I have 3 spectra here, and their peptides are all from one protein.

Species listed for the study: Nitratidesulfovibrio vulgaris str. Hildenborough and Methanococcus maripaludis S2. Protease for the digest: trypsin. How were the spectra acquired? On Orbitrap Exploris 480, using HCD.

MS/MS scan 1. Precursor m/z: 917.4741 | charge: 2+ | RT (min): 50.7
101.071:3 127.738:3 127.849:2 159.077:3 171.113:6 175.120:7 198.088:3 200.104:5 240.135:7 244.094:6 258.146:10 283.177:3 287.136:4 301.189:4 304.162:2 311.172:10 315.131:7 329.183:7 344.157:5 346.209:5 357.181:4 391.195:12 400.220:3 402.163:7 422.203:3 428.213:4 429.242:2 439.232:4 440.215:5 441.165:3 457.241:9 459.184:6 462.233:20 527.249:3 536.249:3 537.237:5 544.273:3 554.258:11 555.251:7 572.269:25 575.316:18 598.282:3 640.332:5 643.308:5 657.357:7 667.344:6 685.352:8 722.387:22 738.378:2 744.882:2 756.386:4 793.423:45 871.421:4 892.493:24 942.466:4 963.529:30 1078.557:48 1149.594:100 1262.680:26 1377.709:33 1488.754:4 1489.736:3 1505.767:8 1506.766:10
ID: LGSAQDIADAVAFLASER
Confidence: near certain, 99%
Ion assignments:
101.071 3 imm Q
127.738 3 unassigned
127.849 2 unassigned
159.077 3 int. SA
171.113 6 b2
175.120 7 y1
198.088 3 unassigned
200.104 5 int. AQ
240.135 7 b3-H2O
244.094 6 int. QD
258.146 10 b3
283.177 3 unassigned
287.136 4 y2-NH3
301.189 4 a4
304.162 2 y2
311.172 10 b4-H2O
315.131 7 int. AQD
329.183 7 b4
344.157 5 int. GSAQ
346.209 5 unassigned
357.181 4 int. QDI
391.195 12 y3
400.220 3 unassigned
402.163 7 int. SAQD
422.203 3 unassigned
428.213 4 int. AQDI
429.242 2 unassigned
439.232 4 b5-H2O
440.215 5 b5-NH3
441.165 3 unassigned
457.241 9 b5
459.184 6 unassigned
462.233 20 y4
527.249 3 unassigned
536.249 3 unassigned
537.237 5 unassigned
544.273 3 a6
554.258 11 b6-H2O
555.251 7 unassigned
572.269 25 b6
575.316 18 y5
598.282 3 unassigned
640.332 5 unassigned
643.308 5 unassigned
657.357 7 a7
667.344 6 b7-H2O
685.352 8 b7
722.387 22 y6
738.378 2 b8-H2O
744.882 2 unassigned
756.386 4 b8
793.423 45 y7
871.421 4 b9
892.493 24 y8
942.466 4 unassigned
963.529 30 y9
1078.557 48 y10
1149.594 100 y11
1262.680 26 y12
1377.709 33 y13
1488.754 4 unassigned
1489.736 3 unassigned
1505.767 8 y14
1506.766 10 y14 isotope

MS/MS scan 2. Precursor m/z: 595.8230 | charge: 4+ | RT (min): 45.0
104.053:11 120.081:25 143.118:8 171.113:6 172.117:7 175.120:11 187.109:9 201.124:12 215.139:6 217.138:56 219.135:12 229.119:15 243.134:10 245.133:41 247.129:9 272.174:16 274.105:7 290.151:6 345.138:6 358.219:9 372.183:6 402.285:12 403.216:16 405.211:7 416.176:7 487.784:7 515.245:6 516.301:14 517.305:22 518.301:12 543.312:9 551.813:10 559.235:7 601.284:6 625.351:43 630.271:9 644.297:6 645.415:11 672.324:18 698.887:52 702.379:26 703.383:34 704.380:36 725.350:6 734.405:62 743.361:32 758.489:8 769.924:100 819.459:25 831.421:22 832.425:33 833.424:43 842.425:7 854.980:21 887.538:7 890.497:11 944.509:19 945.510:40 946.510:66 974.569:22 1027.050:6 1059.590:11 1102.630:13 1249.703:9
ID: LDVSDAAAVAAFFQSEIKDKVR
Confidence: near certain, 99%
Ion assignments:
104.053 11 unassigned
120.081 25 imm F
143.118 8 int. AV-CO
171.113 6 int. AV
172.117 7 unassigned
175.120 11 y1
187.109 9 int. VS
201.124 12 a2
215.139 6 int. EI-CO
217.138 56 unassigned
219.135 12 unassigned
229.119 15 b2
243.134 10 int. EI
245.133 41 unassigned
247.129 9 unassigned
272.174 16 unassigned
274.105 7 int. SDA
290.151 6 int. AAF
345.138 6 unassigned
358.219 9 unassigned
372.183 6 unassigned
402.285 12 y3
403.216 16 unassigned
405.211 7 unassigned
416.176 7 unassigned
487.784 7 y8++
515.245 6 unassigned
516.301 14 unassigned
517.305 22 unassigned
518.301 12 unassigned
543.312 9 unassigned
551.813 10 y9++
559.235 7 unassigned
601.284 6 b6
625.351 43 y10++
630.271 9 unassigned
644.297 6 unassigned
645.415 11 unassigned
672.324 18 b7
698.887 52 y11++
702.379 26 unassigned
703.383 34 unassigned
704.380 36 unassigned
725.350 6 b8-H2O
734.405 62 y12++
743.361 32 b8
758.489 8 y6
769.924 100 y13++
819.459 25 y14++
831.421 22 unassigned
832.425 33 unassigned
833.424 43 unassigned
842.425 7 b9
854.980 21 y15++
887.538 7 y7
890.497 11 y16++
944.509 19 unassigned
945.510 40 unassigned
946.510 66 unassigned
974.569 22 y8
1027.050 6 y19++
1059.590 11 unassigned
1102.630 13 y9
1249.703 9 y10
Further peaks fit a co-eluting peptide: MLLEWIMPR [z=2] - b2 245.133, y2 272.174, b3 358.219, y3 403.216, y4 516.301, y5 702.379, y6 831.421, y7 944.509

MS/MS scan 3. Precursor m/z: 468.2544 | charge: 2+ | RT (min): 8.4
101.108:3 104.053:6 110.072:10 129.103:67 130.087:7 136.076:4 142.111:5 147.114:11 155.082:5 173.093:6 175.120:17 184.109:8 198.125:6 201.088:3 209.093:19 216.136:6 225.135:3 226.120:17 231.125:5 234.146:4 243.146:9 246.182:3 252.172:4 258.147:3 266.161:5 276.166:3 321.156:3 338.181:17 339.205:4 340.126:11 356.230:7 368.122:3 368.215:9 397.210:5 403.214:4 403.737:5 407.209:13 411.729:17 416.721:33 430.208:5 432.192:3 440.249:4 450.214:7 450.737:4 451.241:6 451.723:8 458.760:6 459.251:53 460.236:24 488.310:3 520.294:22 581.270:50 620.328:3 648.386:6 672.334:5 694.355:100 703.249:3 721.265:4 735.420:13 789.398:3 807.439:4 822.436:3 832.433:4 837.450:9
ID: EASKLMTR
Confidence: near certain, 99%
Ion assignments:
101.108 3 imm K
104.053 6 imm M
110.072 10 unassigned
129.103 67 unassigned
130.087 7 unassigned
136.076 4 unassigned
142.111 5 unassigned
147.114 11 unassigned
155.082 5 unassigned
173.093 6 a2
175.120 17 y1
184.109 8 unassigned
198.125 6 unassigned
201.088 3 b2
209.093 19 unassigned
216.136 6 unassigned
225.135 3 unassigned
226.120 17 unassigned
231.125 5 unassigned
234.146 4 unassigned
243.146 9 unassigned
246.182 3 unassigned
252.172 4 unassigned
258.147 3 unassigned
266.161 5 unassigned
276.166 3 y2
321.156 3 unassigned
338.181 17 unassigned
339.205 4 unassigned
340.126 11 unassigned
356.230 7 unassigned
368.122 3 unassigned
368.215 9 y6++
397.210 5 unassigned
403.214 4 unassigned
403.737 5 y7++
407.209 13 y3
411.729 17 unassigned
416.721 33 unassigned
430.208 5 unassigned
432.192 3 unassigned
440.249 4 unassigned
450.214 7 unassigned
450.737 4 unassigned
451.241 6 unassigned
451.723 8 unassigned
458.760 6 unassigned
459.251 53 prec-H2O++
460.236 24 unassigned
488.310 3 unassigned
520.294 22 y4
581.270 50 unassigned
620.328 3 unassigned
648.386 6 y5
672.334 5 unassigned
694.355 100 unassigned
703.249 3 unassigned
721.265 4 unassigned
735.420 13 y6
789.398 3 unassigned
807.439 4 unassigned
822.436 3 unassigned
832.433 4 unassigned
837.450 9 unassigned

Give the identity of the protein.
3-oxoacyl-[acyl-carrier-protein] reductase (fabG, Q72CS7, Nitratidesulfovibrio vulgaris).

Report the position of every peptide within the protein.
LDVSDAAAVAAFFQSEIKDKVR (62-83), EASKLMTR (124-131), LGSAQDIADAVAFLASER (213-230).

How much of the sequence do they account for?
That is 48 of 247 residues, so 19%.